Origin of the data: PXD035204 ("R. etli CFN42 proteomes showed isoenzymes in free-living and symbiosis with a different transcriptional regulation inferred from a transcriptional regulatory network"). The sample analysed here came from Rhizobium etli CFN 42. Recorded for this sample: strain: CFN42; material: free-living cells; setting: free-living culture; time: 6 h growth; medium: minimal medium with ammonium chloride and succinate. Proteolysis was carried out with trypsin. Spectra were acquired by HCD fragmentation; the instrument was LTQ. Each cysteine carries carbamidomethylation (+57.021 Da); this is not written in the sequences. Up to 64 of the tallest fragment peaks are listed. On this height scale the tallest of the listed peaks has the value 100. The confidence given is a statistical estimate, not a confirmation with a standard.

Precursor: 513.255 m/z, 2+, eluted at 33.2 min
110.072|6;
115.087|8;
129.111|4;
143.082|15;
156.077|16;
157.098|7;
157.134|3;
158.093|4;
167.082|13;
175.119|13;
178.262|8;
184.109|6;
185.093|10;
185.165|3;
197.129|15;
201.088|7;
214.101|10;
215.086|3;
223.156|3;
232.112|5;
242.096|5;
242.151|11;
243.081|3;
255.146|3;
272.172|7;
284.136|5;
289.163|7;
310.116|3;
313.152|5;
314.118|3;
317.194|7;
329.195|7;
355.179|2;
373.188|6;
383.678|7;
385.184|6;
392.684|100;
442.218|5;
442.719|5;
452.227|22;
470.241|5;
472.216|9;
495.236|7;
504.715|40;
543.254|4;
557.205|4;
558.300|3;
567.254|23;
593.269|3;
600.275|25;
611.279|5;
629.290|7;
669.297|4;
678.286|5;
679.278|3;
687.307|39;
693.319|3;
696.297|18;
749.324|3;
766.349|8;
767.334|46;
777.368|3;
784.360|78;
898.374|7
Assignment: AAVPSGASTGAH
Match probability: 99%
Cleavages seen: 9 of 11 | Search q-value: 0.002 | Protein match: Enolase (eno, Q2K8W9) | Protein positions: 35-46 | Peptide ends: one end was not made by the enzyme | Residues the ladder does not order: G10-A11
Fragment assignments:
110.072|6 "H immonium";
115.087|8 "a_2";
129.111|4 "n/a";
143.082|15 "b_2";
156.077|16 "y_1";
157.098|7 "internal-PS-CO";
157.134|3 "n/a";
158.093|4 "n/a";
167.082|13 "internal-PS-H2O";
175.119|13 "n/a";
178.262|8 "n/a";
184.109|6 "n/a";
185.093|10 "internal-PS";
185.165|3 "n/a";
197.129|15 "internal-VP";
201.088|7 "n/a";
214.101|10 "n/a";
215.086|3 "n/a";
223.156|3 "n/a";
232.112|5 "n/a";
242.096|5 "n/a";
242.151|11 "b_3";
243.081|3 "n/a";
255.146|3 "n/a";
272.172|7 "n/a";
284.136|5 "y_3";
289.163|7 "n/a";
310.116|3 "n/a";
313.152|5 "internal-PSGA";
314.118|3 "n/a";
317.194|7 "n/a";
329.195|7 "n/a";
355.179|2 "n/a";
373.188|6 "n/a";
383.678|7 "y_9-H2O++";
385.184|6 "y_4";
392.684|100 "y_9++";
442.218|5 "y_10++";
442.719|5 "y_10++ 13C";
452.227|22 "n/a";
470.241|5 "n/a";
472.216|9 "y_5";
495.236|7 "n/a";
504.715|40 "n/a";
543.254|4 "y_6";
557.205|4 "n/a";
558.300|3 "n/a";
567.254|23 "n/a";
593.269|3 "n/a";
600.275|25 "y_7";
611.279|5 "n/a";
629.290|7 "n/a";
669.297|4 "y_8-H2O";
678.286|5 "n/a";
679.278|3 "n/a";
687.307|39 "y_8";
693.319|3 "n/a";
696.297|18 "n/a";
749.324|3 "n/a";
766.349|8 "y_9-H2O";
767.334|46 "n/a";
777.368|3 "n/a";
784.360|78 "y_9";
898.374|7 "n/a"